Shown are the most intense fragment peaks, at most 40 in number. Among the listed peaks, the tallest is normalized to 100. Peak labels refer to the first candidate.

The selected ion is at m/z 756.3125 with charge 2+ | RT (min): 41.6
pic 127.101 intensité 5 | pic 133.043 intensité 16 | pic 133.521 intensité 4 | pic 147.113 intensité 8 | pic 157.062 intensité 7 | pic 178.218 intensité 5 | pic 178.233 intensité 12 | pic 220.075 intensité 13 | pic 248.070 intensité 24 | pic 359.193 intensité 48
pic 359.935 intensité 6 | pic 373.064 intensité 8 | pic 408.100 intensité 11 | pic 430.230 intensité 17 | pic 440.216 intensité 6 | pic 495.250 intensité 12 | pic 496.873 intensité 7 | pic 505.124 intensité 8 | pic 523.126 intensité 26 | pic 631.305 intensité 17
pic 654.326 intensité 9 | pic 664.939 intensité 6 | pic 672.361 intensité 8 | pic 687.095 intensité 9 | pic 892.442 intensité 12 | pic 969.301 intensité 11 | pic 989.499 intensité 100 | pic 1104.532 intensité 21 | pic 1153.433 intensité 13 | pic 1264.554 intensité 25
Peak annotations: 147.113 y1, 359.193 y3, 430.230 y4, 672.361 y6, 892.442 y8, 989.499 y9, 495.250 y9++, 1104.532 y10, 1264.554 y11, 248.070 b2, 408.100 b3, 523.126 b4, 969.301 b8, 1153.433 b10, 505.124 b4-H2O, 133.043 a1, 220.075 a2, 631.305 int PGYELA
Top candidate: C[Carbamidomethyl]SC[Carbamidomethyl]DPGYELAPDK, 99%
Mods: carbamidomethylation on C1 and carbamidomethylation on C3; Chemical formula: C62H94N16O24S2; Precursor mass error: +2.4 ppm; Bond coverage: 9 of 12; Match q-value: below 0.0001; Protein match: Bone morphogenetic protein 1 (Bmp1, P98063); Location: 577-589; Taxon: Mus musculus; Measured neutral mass: 1510.610 Da; Order taken from the database: C1-S2, G6-Y7, P11-D12

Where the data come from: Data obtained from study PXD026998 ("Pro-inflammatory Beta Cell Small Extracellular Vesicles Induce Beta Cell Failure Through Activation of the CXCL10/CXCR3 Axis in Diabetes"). The sample analysed here came from Mus musculus. Conditions of this sample: strain: MIN6; material: small extracellular vesicles from beta cells; treatment: pro-inflammatory cytokines. Proteins were proteolysed with trypsin. Instrument and fragmentation method: Orbitrap Fusion Lumos, HCD.